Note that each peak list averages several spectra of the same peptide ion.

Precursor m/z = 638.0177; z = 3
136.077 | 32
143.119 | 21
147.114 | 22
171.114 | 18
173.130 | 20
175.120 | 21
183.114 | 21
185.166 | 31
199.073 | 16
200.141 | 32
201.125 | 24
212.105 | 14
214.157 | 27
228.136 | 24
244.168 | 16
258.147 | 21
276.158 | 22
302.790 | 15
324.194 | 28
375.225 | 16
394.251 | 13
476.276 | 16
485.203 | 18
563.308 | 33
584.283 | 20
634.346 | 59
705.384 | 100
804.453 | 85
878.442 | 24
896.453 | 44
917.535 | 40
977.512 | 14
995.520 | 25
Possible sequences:
  QVIAPNGSEVLVAASTVEK: firm
Mods: none | Calculated monoisotopic mass: 1911.0313 Da | Explained intensity: 81% | Source protein: Large ribosomal subunit protein uL18 (rplR, P0C018) | Residues the ladder does not order: Q1-V2, I3-E9
Annotated peaks:
136.077 | 32 ?
143.119 | 21 int. VA-CO
147.114 | 22 y1
171.114 | 18 int. VA
173.130 | 20 int. TV-CO
175.120 | 21 ?
183.114 | 21 int. TV-H2O
185.166 | 31 ?
199.073 | 16 ?
200.141 | 32 a2
201.125 | 24 int. TV
212.105 | 14 int. PN
214.157 | 27 ?
228.136 | 24 b2
244.168 | 16 ?
258.147 | 21 y2-H2O
276.158 | 22 y2
302.790 | 15 ?
324.194 | 28 b3-NH3
375.225 | 16 y3
394.251 | 13 b4-H2O
476.276 | 16 y4
485.203 | 18 int. PNGSE
563.308 | 33 y5
584.283 | 20 ?
634.346 | 59 y6
705.384 | 100 y7
804.453 | 85 y8
878.442 | 24 b9-H2O
896.453 | 44 b9
917.535 | 40 y9
977.512 | 14 b10-H2O
995.520 | 25 b10

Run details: Taxon: Escherichia coli. Acquired with HCD fragmentation.